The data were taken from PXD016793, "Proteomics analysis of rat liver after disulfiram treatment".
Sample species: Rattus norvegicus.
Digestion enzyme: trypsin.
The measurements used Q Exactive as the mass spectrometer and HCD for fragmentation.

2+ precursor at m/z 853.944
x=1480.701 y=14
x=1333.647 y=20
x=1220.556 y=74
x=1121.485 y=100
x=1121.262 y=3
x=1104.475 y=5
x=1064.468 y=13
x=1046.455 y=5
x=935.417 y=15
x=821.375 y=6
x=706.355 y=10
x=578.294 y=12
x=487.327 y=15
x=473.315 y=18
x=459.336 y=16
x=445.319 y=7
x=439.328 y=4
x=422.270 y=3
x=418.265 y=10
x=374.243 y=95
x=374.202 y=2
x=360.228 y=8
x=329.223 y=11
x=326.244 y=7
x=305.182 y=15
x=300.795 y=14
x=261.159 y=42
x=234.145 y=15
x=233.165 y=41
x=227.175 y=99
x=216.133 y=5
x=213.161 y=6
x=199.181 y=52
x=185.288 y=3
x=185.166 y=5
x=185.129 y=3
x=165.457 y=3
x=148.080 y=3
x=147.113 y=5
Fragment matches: 147.113 [y1]; 234.145 [y2]; 305.182 [y3]; 418.265 [y4]; 578.294 [y5]; 706.355 [y6]; 821.375 [y7]; 935.417 [y8]; 1064.468 [y9]; 1121.485 [y10]; 1220.556 [y11]; 1333.647 [y12]; 1480.701 [y13]; 227.175 [b2]; 374.243 [b3]; 487.327 [b4]; 216.133 [y2-H2O]; 1046.455 [y9-H2O]; 199.181 [a2]; 459.336 [a4]; 185.129 [LA internal]; 185.166 [IV-CO internal]; 213.161 [IV internal]; 233.165 [LF-CO internal]; 261.159 [LF internal]; 360.228 [FIV internal]; 473.315 [LFIV internal]
Hits:
1. ILFIVGENDQC[Carbamidomethyl]LASK (prob. 0.99)
Bonds covered: 13 of 14
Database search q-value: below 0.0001
Residues whose order the peaks leave open: none